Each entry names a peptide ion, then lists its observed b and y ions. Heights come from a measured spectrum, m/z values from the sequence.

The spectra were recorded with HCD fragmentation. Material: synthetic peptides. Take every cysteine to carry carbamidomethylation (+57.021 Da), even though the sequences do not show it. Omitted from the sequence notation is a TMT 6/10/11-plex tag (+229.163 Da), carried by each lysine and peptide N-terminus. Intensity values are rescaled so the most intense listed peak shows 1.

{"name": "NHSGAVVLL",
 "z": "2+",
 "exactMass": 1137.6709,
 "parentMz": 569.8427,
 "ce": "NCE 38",
 "x": [132.102,245.186,313.166,344.213,348.685,398.219,447.753,481.272,568.304,625.326,696.363,795.431,894.500],
 "RelativeIntensity": [0.01,0.07,0.20,0.01,1.00,0.49,0.06,0.04,0.02,0.03,0.18,0.16,0.06],
 "label": ["y1","y2","b4++","b1","b5++","b6++","b7++","b2","b3","b4","b5","b6","b7"]}

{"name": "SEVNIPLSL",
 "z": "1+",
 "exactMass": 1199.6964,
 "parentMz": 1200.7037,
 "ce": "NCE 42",
 "x": [219.134,317.202,429.271,446.245,545.313,659.356,772.440],
 "RelativeIntensity": [0.02,0.24,0.01,1.00,0.46,0.63,0.03],
 "label": ["y2","b1","y4","b2","b3","b4","b5"]}

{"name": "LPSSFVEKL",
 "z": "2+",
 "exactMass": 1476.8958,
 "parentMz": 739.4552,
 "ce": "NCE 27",
 "x": [343.254,440.307,489.360,527.339,568.332,614.371,618.402,673.908,717.471,761.440,860.508,864.539,951.571,989.551,1038.603,1135.656],
 "RelativeIntensity": [1.00,0.01,0.09,0.02,0.10,0.02,0.04,0.14,0.04,0.03,0.03,0.03,0.02,0.04,0.01,0.64],
 "label": ["b1","b2","y2","b3","y8++","b4","y3","b8++","y4","b5","b6","y5","y6","b7","y7","y8"]}

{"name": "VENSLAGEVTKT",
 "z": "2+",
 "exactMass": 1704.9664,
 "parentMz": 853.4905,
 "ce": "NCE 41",
 "x": [329.239,458.281,477.323,572.324,578.371,659.356,677.440,772.440,793.961,806.482,843.477,863.504,900.499,934.541,1029.541,1047.625,1128.610,1134.657,1229.657,1248.700,1377.742],
 "RelativeIntensity": [0.67,0.61,0.40,0.56,0.43,1.00,0.28,0.65,0.04,0.09,0.57,0.37,0.37,0.36,0.82,0.12,0.25,0.10,0.13,0.10,0.13],
 "label": ["b1","b2","y2","b3","y3","b4","y4","b5","b11++","y5","b6","y6","b7","y7","b8","y8","b9","y9","b10","y10","y11"]}

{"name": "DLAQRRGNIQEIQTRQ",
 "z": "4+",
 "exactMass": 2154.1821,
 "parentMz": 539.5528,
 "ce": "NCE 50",
 "x": [147.076,303.178,323.188,323.865,342.872,345.197,380.886,404.225,407.243,418.581,458.281,461.267,500.278,504.281,513.804,529.318,532.284,541.976,570.825,604.338,627.367,645.368,657.377,670.378,691.397,755.918,774.410,813.478,902.469],
 "RelativeIntensity": [0.27,0.10,0.01,0.05,0.03,1.00,0.18,0.55,0.06,0.05,0.55,0.18,0.03,0.22,0.09,0.29,0.40,0.05,0.13,0.04,0.18,0.19,0.12,0.03,0.05,0.05,0.17,0.03,0.04],
 "label": ["y1","y2","y5++","b6+++","b7+++","b1","b8+++","y3","b5++","b9+++","b2","b10+++","y12+++","b11+++","b7++","b3","y4","b12+++","b8++","y15+++","b9++","y5","b4","b15+++","b10++","b11++","y6","b5","y7"]}

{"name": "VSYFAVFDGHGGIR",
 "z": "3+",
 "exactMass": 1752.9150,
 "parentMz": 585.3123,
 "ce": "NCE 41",
 "x": [175.119,270.156,288.203,298.667,329.239,345.224,356.180,402.246,416.271,429.714,539.305,579.334,596.326,711.353,713.349,726.402,797.440,858.422,896.508,957.490,1028.527,1158.603,1175.596],
 "RelativeIntensity": [0.25,0.14,0.02,0.07,0.22,0.06,0.05,0.39,0.42,0.04,0.10,1.00,0.70,0.32,0.01,0.94,0.69,0.38,0.10,0.10,0.05,0.02,0.01],
 "label": ["y1","y5++","y2","y6++","b1","y3","y7++","y4","b2","y8++","y5","b3","y6","y7","y13++","b4","b5","y8","b6","y9","y10","b8","y11"]}

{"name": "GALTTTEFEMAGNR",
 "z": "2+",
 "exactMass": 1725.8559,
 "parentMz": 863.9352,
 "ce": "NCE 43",
 "x": [175.119,287.192,289.162,346.183,358.229,417.220,471.313,548.261,572.361,673.408,677.304,774.456,824.372,903.498,953.415,1050.567,1054.462,1155.510,1179.609,1256.558,1369.642],
 "RelativeIntensity": [0.53,0.66,0.08,0.14,1.00,0.14,0.59,0.48,0.41,0.22,0.08,0.18,0.26,0.53,0.07,0.10,0.08,0.08,0.17,0.08,0.05],
 "label": ["y1","b1","y2","y3","b2","y4","b3","y5","b4","b5","y6","b6","y7","b7","y8","b8","y9","y10","b9","y11","y12"]}

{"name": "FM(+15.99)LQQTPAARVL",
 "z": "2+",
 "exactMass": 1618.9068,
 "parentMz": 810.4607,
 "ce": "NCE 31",
 "x": [377.239,626.398,695.379,744.913,994.523],
 "RelativeIntensity": [1.00,1.00,1.00,1.00,1.00],
 "label": ["b1","y6","b10++","b11++","b6"]}

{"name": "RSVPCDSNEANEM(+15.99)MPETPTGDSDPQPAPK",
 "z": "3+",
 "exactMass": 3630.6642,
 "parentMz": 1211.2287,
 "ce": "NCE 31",
 "x": [376.276,386.271,472.745,473.328,544.366,572.372,637.803,641.418,719.872,730.344,770.396,794.865,866.530,868.383,883.444,933.903,944.482,981.557,1046.950,1068.589,1097.474,1274.600,1345.637,1383.578,1438.738,1459.680,1539.785,1588.722,1765.881,1866.798],
 "RelativeIntensity": [0.02,0.05,0.08,0.53,0.10,0.17,0.05,0.67,0.11,0.03,0.03,0.14,1.00,0.08,0.10,0.17,0.18,0.06,0.08,0.13,0.12,0.06,0.05,0.09,0.22,0.04,0.05,0.04,0.05,0.05],
 "label": ["y1","b1","b6++","y2","y3","b3","b9++","y4","y12++","b11++","y13++","b12++","y6","b13++","y15++","b14++","b6","y7","b16++","y8","b17++","b9","b10","b23++","y12","b11","y13","b12","y15","b14"]}

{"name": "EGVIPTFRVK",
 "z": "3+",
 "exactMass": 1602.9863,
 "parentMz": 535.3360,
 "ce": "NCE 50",
 "x": [359.213,376.276,389.760,416.234,440.284,475.344,488.811,515.303,545.353,623.398,628.387,631.445,725.440,778.514,826.487,879.561,973.556,976.614,1245.788],
 "RelativeIntensity": [0.24,0.36,0.01,0.83,0.02,0.24,0.03,1.00,0.01,0.02,0.36,0.01,0.02,0.02,0.02,0.02,0.02,0.12,0.01],
 "label": ["b1","y1","y4++","b2","y5++","y2","y6++","b3","y7++","y9++","b4","y3","b5","y4","b6","y5","b7","y6","y9"]}